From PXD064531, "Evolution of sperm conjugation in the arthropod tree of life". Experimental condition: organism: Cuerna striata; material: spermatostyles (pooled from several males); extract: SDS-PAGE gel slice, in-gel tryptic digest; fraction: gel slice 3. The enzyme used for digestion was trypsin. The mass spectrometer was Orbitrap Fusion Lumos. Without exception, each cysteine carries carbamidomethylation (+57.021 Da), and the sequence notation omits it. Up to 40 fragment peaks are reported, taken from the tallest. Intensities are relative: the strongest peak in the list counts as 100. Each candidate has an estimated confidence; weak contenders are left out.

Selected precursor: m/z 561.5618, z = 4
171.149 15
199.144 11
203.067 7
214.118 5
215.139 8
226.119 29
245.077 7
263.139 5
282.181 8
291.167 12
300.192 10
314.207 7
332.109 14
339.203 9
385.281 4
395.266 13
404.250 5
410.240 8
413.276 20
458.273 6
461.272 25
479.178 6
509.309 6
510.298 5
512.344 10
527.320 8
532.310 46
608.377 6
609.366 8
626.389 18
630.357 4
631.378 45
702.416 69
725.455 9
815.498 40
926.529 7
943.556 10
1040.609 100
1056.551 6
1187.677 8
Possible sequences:
1. VVTLVNVSDEFPQIAVAGLGSK: very high, 99%
PTMs: none | Theoretical neutral mass: 2242.2209 Da | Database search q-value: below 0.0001 | Observed mass: 2242.218 Da | Order taken from the database: S8-E10, G20-K22
Explained peaks:
* 291.167 = y3 +GSK
* 404.250 = y4 +L
* 461.272 = y5 +G
* 532.310 = y6 +A
* 631.378 = y7 +V
* 702.416 = y8 +A
* 815.498 = y9 +I
* 943.556 = y10 +Q
* 1040.609 = y11 +P
* 1187.677 = y12 +F
* 199.144 = b2 +VV
* 300.192 = b3 +T
* 413.276 = b4 +L
* 512.344 = b5 +V
* 626.389 = b6 +N
* 725.455 = b7 +V
* 1056.551 = b10 +SDE
* 926.529 = y10-NH3
* 282.181 = b3-H2O
* 395.266 = b4-H2O
* 608.377 = b6-H2O
* 609.366 = b6-NH3
* 171.149 = a2
* 385.281 = a4
* 203.067 = int. SD
* 214.118 = int. VN
* 215.139 = int. TL
* 226.119 = int. PQ
* 245.077 = int. DE
* 314.207 = int. VTL
* 332.109 = int. SDE
* 339.203 = int. PQI
* 410.240 = int. PQIA
* 479.178 = int. SDEF
* 509.309 = int. PQIAV